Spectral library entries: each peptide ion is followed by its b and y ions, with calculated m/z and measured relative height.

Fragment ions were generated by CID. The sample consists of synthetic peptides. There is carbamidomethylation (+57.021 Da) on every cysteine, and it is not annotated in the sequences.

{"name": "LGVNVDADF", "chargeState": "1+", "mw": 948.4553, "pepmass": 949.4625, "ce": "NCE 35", "moz": [352.15, 384.22, 467.18, 483.29, 566.25, 598.32, 669.36, 680.29, 779.36, 784.38, 836.38], "I": [10, 90, 40, 210, 50, 310, 460, 120, 40, 1000, 100], "label": ["y3", "b4", "y4", "b5", "y5", "b6", "b7", "y6", "y7", "b8", "y8"]}

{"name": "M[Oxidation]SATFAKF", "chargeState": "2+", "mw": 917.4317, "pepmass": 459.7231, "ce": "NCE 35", "moz": [166.09, 235.07, 256.65, 294.18, 306.11, 307.17, 342.69, 365.22, 377.18, 386.21, 407.16, 512.29, 554.23, 613.33, 625.27, 684.37, 753.36, 771.40], "I": [818, 624, 26, 883, 390, 65, 39, 338, 701, 195, 221, 480, 104, 857, 468, 727, 1000, 260], "label": ["y1", "b2", "y4++", "y2", "b3", "y5++", "y6++", "y3", "b7++", "y7++", "b4", "y4", "b5", "y5", "b6", "y6", "b7", "y7"]}

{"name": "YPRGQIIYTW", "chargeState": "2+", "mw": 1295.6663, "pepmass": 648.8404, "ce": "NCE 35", "moz": [205.10, 306.14, 414.74, 417.22, 469.21, 474.25, 496.27, 518.78, 546.80, 567.31, 582.29, 602.30, 695.38, 715.39, 828.47, 880.46, 991.54, 1036.56, 1092.58], "I": [150, 470, 40, 30, 250, 20, 90, 10, 330, 40, 70, 60, 10, 290, 1000, 20, 770, 10, 340], "label": ["y1", "y2", "b7++", "b3", "y3", "b4", "b8++", "y8++", "b9++", "y9++", "y4", "b5", "y5", "b6", "b7", "y7", "b8", "y8", "b9"]}

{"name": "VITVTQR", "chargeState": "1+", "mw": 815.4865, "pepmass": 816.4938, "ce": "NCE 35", "moz": [303.18, 314.21, 404.23, 413.28, 503.29, 514.32, 604.34, 642.38, 717.43], "I": [643, 976, 1000, 262, 905, 619, 619, 524, 71], "label": ["y2", "b3", "y3", "b4", "y4", "b5", "y5", "b6", "y6"]}

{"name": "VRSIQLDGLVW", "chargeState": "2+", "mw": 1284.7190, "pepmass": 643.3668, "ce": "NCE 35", "moz": [205.10, 256.18, 304.17, 435.25, 456.29, 474.27, 491.79, 541.32, 584.35, 589.30, 697.44, 702.38, 812.46, 830.44, 869.48, 982.57, 1030.56, 1081.64], "I": [260, 20, 300, 30, 60, 50, 360, 970, 140, 40, 140, 60, 150, 30, 70, 710, 20, 1000], "label": ["y1", "b2", "y2", "b8++", "b4", "y4", "b9++", "b10++", "b5", "y5", "b6", "y6", "b7", "y7", "b8", "b9", "y9", "b10"]}